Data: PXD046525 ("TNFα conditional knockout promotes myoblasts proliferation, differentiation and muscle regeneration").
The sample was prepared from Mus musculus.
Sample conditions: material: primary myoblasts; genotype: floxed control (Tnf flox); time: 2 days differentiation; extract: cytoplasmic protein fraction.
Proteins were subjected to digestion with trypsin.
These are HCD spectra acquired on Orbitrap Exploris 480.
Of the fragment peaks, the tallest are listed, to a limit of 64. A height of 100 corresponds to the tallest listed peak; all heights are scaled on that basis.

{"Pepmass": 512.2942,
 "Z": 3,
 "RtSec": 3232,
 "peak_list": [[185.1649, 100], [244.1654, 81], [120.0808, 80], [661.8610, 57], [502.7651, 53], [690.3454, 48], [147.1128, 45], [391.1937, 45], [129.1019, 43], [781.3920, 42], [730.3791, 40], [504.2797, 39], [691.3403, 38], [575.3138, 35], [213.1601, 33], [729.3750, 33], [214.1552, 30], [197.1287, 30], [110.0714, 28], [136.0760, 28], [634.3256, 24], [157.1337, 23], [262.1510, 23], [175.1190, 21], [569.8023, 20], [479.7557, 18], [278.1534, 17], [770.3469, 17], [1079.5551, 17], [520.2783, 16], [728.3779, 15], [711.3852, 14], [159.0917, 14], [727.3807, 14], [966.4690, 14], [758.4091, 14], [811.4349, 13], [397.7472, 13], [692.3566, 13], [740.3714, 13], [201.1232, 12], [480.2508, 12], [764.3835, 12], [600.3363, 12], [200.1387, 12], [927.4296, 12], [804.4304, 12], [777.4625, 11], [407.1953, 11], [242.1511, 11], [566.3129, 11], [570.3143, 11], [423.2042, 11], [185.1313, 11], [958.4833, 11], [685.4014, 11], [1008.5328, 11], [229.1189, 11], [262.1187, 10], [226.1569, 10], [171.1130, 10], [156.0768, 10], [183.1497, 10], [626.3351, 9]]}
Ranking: {"IVALMETHSPVLPK": "99%"}
PTMs: none; Calculated monoisotopic mass: 1533.8589 Da; Mass error: +1.2 ppm; Matched intensity: 33%; Protein match: Ankyrin repeat and SAM domain-containing protein 3 (Anks3, Q9CZK6); Taxon: Mus musculus; Neutral mass: 1533.861 Da
Matched peaks: 110.0714: imm H, 129.1019: y1-H2O, 147.1128: y1, 185.1649: a2, 213.1601: b2, 226.1569: y2-H2O, 244.1654: y2, 504.2797: y9++, 569.8023: y10++, 661.8610: y12++, 758.4091: b7, 777.4625: y7, 1079.5551: b10
Probably mixed in: KTLQEEIDALESR, charge 3, m/z 511.27; its peaks: 175.1190: y1, 262.1510: y2, 391.1937: y3, 575.3138: y5, 600.3363: b5, 690.3454: y6, 729.3750: b6